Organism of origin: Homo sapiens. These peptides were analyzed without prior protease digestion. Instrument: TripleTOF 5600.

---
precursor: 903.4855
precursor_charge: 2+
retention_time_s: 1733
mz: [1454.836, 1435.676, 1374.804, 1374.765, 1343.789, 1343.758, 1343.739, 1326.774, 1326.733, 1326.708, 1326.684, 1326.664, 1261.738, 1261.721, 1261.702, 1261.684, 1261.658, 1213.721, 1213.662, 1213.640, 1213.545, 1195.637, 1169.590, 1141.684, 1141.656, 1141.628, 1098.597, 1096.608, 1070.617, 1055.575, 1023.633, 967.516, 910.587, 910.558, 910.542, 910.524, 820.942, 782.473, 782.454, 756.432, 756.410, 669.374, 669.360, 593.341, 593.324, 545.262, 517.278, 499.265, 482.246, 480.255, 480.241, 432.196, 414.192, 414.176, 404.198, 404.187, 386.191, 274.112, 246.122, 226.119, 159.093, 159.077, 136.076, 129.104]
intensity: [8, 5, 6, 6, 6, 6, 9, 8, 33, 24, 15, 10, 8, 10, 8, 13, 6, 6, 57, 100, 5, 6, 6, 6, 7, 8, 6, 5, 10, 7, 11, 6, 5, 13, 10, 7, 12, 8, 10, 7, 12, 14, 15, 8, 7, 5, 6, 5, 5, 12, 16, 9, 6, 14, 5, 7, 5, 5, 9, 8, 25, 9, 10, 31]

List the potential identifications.
#1 TGSWIGLRNLDLKGEF (confidence 99%)

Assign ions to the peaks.
480.241: y4 | 593.324: y5 | 1261.684: y11 | 1374.765: y12 | 159.077: b2 | 432.196: b4 | 545.262: b5 | 1098.597: b10 | 1213.640: b11 | 1326.708: b12 | 1454.836: b13 | 756.410: b14(2+) | 820.942: b15(2+) | 414.176: b4-H2O | 967.516: b9-H2O | 1195.637: b11-H2O | 404.187: a4 | 517.278: a5 | 1070.617: a10 | 499.265: int(RNLD) | 159.093: Imm-W

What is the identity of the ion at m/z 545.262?
m/z 545.262 is due to b5, that is, the first 5 residues (TGSWI), charge 1+.